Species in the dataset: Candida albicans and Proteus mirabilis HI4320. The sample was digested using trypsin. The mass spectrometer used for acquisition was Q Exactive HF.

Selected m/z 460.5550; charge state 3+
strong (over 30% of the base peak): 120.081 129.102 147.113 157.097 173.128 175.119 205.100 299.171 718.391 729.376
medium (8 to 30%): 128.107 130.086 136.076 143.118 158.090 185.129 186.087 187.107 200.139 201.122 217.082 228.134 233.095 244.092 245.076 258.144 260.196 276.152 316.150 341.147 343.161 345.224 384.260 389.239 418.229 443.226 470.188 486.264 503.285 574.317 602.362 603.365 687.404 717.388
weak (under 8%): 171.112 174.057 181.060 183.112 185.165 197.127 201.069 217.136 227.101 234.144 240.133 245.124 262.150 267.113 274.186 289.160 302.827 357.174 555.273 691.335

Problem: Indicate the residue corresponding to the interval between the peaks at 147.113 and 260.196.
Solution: The spacing of 113.083 matches leucine or isoleucine (L/I), whose residue mass is 113.084.

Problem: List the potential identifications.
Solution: MDEFKPENEIK
Estimated confidence: high, 99%
Other candidates: none

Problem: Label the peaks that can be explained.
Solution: imm(F) 120.08; y1-H2O 129.10; y1-NH3 130.09; y1 147.11; y2 260.20; y3 389.24; y4 503.29; y6 729.38

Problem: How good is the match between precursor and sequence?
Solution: Theoretical m/z 460.5552; mass error -0.5 ppm.